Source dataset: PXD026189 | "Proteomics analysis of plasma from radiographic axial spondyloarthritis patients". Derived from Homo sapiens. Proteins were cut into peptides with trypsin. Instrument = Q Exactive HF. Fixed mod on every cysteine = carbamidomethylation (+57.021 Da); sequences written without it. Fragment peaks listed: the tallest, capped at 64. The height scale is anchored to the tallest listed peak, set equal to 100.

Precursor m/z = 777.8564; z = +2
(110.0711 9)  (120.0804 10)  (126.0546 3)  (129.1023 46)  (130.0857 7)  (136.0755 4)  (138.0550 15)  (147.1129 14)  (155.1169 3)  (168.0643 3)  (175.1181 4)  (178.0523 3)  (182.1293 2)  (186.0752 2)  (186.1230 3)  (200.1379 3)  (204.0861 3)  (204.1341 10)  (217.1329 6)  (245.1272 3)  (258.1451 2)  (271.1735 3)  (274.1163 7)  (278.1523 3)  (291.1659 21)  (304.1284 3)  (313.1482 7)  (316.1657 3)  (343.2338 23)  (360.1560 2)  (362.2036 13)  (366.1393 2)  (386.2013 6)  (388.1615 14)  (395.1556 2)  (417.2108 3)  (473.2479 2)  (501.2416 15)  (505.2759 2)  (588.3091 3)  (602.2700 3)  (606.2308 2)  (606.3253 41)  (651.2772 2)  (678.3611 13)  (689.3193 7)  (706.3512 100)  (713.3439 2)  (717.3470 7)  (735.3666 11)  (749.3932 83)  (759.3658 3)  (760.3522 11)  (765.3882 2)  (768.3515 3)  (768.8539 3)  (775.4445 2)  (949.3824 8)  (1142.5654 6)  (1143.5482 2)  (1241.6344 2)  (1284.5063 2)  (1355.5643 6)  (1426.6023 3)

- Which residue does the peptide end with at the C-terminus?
  Lysine, symbol K.

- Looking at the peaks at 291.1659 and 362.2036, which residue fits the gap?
  They sit 71.0377 apart, and that matches alanine (A) (residue mass 71.0371).

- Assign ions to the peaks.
  120.0804 immonium F
129.1023 y1-H2O+
130.0857 y1-NH3+
147.1129 y1+
182.1293 b2-H2O+
186.1230 y2-H2O+
200.1379 b2+
204.1341 y2+
271.1735 b3+
291.1659 y3+
316.1657 int(PFA)
362.2036 y4+
386.2013 b4+
588.3091 y6-H2O+
602.2700 b6+
606.3253 y6+
717.3470 y7-H2O+
735.3666 y7+
768.8539 precursor-H2O++
949.3824 b8+
1284.5063 y11+
1355.5643 y12+
1426.6023 y13+

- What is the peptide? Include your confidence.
  KAADDTW(diox)EPFASGK
Certainty: 90%

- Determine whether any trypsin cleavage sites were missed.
  The number of missed sites is 1: after K1.

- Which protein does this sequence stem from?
  Transthyretin (TTR, P02766), residues 55 to 68.